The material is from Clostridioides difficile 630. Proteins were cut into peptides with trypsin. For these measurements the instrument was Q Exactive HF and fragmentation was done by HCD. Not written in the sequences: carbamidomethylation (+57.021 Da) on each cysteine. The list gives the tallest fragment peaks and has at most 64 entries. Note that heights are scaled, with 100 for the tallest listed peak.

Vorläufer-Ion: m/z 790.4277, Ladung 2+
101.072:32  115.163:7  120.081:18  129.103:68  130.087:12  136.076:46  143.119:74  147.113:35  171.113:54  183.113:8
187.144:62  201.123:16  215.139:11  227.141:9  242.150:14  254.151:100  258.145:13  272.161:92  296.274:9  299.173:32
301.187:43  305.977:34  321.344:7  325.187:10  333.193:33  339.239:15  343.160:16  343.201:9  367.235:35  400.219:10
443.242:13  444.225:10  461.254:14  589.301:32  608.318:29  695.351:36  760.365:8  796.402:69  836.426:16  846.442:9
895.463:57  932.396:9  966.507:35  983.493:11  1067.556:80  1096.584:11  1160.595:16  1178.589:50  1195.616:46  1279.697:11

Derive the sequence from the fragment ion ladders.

From precursor m/z 790.4277 and charge 2+, the neutral mass comes to 1578.841 Da.

Start at 19.018 (water plus a proton) and follow the y series from the C-terminus:
y1 147.113: +128.095 = K
y2 333.193: +186.080 = W
y3 461.254: +128.061 = Q
y4 608.318: +147.064 = F
y5 695.351: +87.033 = S
y6 796.402: +101.051 = T
y7 895.463: +99.061 = V
y8 966.507: +71.044 = A
y9 1067.556: +101.049 = T
y10 1195.616: +128.060 = Q
Interval from the last y ion to the full peptide (MH+): 384.23 = a stretch of undetermined residues

In the b series, reading runs from the N-terminus and begins at a proton (1.007):
b2 171.113: +170.106 = a gap consistent with A + V, or G + L/I
b3 272.161: +101.048 = T

Joining the ladders at b 272.161 and y 1195.616: 113.08 = L/I

Result: [170.106]TLQTAVTSFQWK, incomplete where a mass is shown. Any L could be I.

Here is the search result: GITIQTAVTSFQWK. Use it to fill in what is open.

Gap 170.106 -> GI (170.106)
Total: 1578.841 Da calculated, 1578.841 Da from the precursor.

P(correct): 99%
Ion assignments: immonium Q (101.072), immonium F (120.081), y(1)-H2O (129.103), y(1)-NH3 (130.087), a(2) (143.119), y(1) (147.113), b(2) (171.113), int. VT-H2O (183.113), int. IT-CO (187.144), int. VT (201.123), int. IT (215.139), int. IQ (242.150), b(3)-H2O (254.151), b(3) (272.161), int. TIQ-H2O (325.187), y(2) (333.193), int. TIQ (343.201), b(4)-H2O (367.235), int. QTAV (400.219), y(3)-H2O (443.242), y(3)-NH3 (444.225), y(3) (461.254), y(10)-H2O^2+ (589.301), y(4) (608.318), y(5) (695.351), y(6) (796.402), y(7) (895.463), y(8) (966.507), y(9) (1067.556), y(10)-NH3 (1178.589), y(10) (1195.616)